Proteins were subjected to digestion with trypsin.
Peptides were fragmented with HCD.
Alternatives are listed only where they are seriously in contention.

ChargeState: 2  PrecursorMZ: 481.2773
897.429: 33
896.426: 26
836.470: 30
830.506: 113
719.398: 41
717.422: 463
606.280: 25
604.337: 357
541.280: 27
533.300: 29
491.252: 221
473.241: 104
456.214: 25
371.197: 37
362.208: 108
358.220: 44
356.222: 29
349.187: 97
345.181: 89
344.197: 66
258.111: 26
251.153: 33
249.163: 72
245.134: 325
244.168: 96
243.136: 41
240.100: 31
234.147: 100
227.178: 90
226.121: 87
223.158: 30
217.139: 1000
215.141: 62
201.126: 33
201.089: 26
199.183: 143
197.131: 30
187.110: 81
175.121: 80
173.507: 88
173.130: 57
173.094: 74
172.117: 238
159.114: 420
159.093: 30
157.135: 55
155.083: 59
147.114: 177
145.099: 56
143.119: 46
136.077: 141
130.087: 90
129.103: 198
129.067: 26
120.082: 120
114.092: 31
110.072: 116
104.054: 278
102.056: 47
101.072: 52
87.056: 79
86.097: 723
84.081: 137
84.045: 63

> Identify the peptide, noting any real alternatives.
MLIIEQSK
ID confidence: high

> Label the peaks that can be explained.
147.114 y1, 234.147 y2, 362.208 y3, 491.252 y4, 604.337 y5, 717.422 y6, 830.506 y7, 245.134 b2, 358.220 b3, 129.103 y1-H2O, 130.087 y1-NH3, 344.197 y3-H2O, 345.181 y3-NH3, 473.241 y4-H2O, 217.139 a2, 199.183 internal-LI-CO, 215.141 internal-IE-CO, 227.178 internal-LI, 240.100 internal-EQ-H2O, 243.136 internal-IE, 258.111 internal-EQ, 356.222 internal-IIE, 371.197 internal-IEQ, 84.045 immonium E-H2O, 84.081 immonium K-NH3, 86.097 immonium L/I, 101.072 immonium Q, 102.056 immonium E, 104.054 immonium M

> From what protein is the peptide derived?
T-complex protein 1 subunit epsilon (CCT5, P40413), residues 392 to 399.

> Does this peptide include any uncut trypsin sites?
No missed sites.

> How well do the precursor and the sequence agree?
We calculate m/z 481.2730, so the error is +9.0 ppm.